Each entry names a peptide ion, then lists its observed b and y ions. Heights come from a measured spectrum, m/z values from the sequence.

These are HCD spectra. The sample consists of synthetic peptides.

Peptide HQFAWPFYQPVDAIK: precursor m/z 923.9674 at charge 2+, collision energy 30
147.113 127 <y1>
260.197 96 <y2>
266.125 797 <b2>
331.234 122 <y3>
413.193 213 <b3>
446.261 120 <y4>
484.230 435 <b4>
589.316 18 <y10++>
603.280 20 <b9++>
642.382 423 <y6>
670.310 649 <b5>
770.441 49 <y7>
914.431 65 <b7>
933.504 80 <y8>
1077.494 91 <b8>
1080.572 72 <y9>
1177.625 999 <y10>
1205.553 172 <b9>
1363.704 193 <y11>
1434.742 94 <y12>
1581.810 223 <y13>
1587.738 21 <b13>

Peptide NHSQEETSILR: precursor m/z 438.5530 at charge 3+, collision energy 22
175.119 77 <y1>
244.663 77 <y4++>
252.109 170 <b2>
288.203 431 <y2>
295.187 141 <y5++>
298.625 110 <b5++>
339.141 31 <b3>
363.146 107 <b6++>
401.287 376 <y3>
413.670 168 <b7++>
467.200 298 <b4>
488.319 899 <y4>
589.367 999 <y5>
596.242 523 <b5>
718.409 163 <y6>
725.285 365 <b6>
826.333 29 <b7>

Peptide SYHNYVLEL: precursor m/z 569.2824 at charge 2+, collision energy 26
132.102 442 <y1>
261.145 181 <y2>
333.138 4 <b5++>
374.229 90 <y3>
382.672 80 <b6++>
388.162 86 <b3>
439.214 64 <b7++>
473.297 5 <y4>
502.204 128 <b4>
503.735 76 <b8++>
665.268 385 <b5>
764.336 999 <b6>
877.420 699 <b7>
887.462 5 <y7>
1006.463 452 <b8>

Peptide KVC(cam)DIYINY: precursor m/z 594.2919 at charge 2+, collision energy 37
182.081 812 <y1>
228.171 58 <b2>
296.124 416 <y2>
388.201 215 <b3>
409.208 25 <y3>
503.228 667 <b4>
616.312 999 <b5>
685.356 10 <y5>
779.376 875 <b6>
892.460 112 <b7>
1006.503 33 <b8>

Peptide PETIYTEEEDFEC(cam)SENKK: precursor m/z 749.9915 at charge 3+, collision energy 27
147.113 208 <y1>
227.103 685 <b2>
275.208 74 <y2>
328.150 442 <b3>
383.182 138 <y6++>
389.251 70 <y3>
441.234 197 <b4>
521.237 181 <y8++>
604.298 138 <b5>
605.325 186 <y5>
705.345 228 <b6>
707.793 134 <y11++>
765.356 428 <y6>
772.315 182 <y12++>
822.838 520 <y13++>
834.388 132 <b7>
894.399 320 <y7>
904.370 891 <y14++>
960.912 261 <y15++>
1011.436 999 <y16++>
1041.467 194 <y8>
1075.957 270 <y17++>
1285.536 129 <y10>

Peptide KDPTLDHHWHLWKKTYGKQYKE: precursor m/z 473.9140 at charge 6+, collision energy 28
148.060 999 <y1>
244.129 213 <b2>
276.155 302 <y2>
284.142 29 <y4++>
341.182 79 <b3>
376.701 63 <y6++>
423.204 31 <b10+++>
439.219 131 <y3>
442.230 240 <b4>
458.232 157 <y7++>
486.930 100 <y11+++>
508.756 251 <y8++>
524.624 172 <y12+++>
555.314 79 <b5>
567.277 181 <y4>
570.310 109 <y13+++>
572.803 101 <y9++>
634.302 63 <b10++>
636.851 101 <y10++>
670.341 82 <b6>
678.023 113 <y15+++>
695.372 63 <y5>
729.891 84 <y11++>
752.394 118 <y6>
915.457 45 <y7>
1016.505 39 <y8>
1016.531 39 <y15++>

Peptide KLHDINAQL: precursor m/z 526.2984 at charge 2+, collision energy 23
132.102 54 <y1>
242.186 21 <b2>
260.160 87 <y2>
331.198 29 <y3>
361.203 18 <b6++>
379.245 67 <b3>
396.722 149 <b7++>
445.241 30 <y4>
460.751 999 <b8++>
494.272 40 <b4>
558.325 12 <y5>
607.356 63 <b5>
673.352 11 <y6>
721.399 53 <b6>
792.436 125 <b7>
810.410 20 <y7>
920.495 68 <b8>
923.495 4 <y8>